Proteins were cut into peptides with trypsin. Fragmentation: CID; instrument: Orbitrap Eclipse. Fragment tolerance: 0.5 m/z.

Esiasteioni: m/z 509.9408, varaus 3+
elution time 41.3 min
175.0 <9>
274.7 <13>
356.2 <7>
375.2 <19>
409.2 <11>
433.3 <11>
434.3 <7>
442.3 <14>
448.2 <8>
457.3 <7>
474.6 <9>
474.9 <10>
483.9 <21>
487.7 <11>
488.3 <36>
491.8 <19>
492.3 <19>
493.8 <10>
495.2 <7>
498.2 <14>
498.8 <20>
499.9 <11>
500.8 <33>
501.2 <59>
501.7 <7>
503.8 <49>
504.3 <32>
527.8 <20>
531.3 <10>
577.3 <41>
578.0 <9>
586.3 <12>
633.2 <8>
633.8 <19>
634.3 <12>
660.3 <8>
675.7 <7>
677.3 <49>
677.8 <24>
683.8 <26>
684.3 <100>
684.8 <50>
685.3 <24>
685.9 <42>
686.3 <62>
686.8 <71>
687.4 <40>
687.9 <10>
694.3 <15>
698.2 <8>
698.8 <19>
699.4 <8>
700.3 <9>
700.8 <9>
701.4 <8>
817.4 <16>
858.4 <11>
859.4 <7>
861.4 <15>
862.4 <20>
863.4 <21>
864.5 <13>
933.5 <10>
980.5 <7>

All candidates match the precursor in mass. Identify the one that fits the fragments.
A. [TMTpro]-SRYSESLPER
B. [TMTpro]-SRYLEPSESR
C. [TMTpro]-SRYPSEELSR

C
b and y ions matched in the spectrum: 7 for A, 8 for B and 13 for C.

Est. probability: 99%
Assignments: 175.0 y1, 375.2 y3, 504.3 y4, 633.2 y5, 817.4 y7, 409.2 y7(2+), 980.5 y8, 274.7 b2(2+), 356.2 b3(2+), 448.2 b5(2+), 577.3 b7(2+), 633.8 b8(2+), 677.3 b9(2+), 531.3 b2-NH3, 694.3 b3-NH3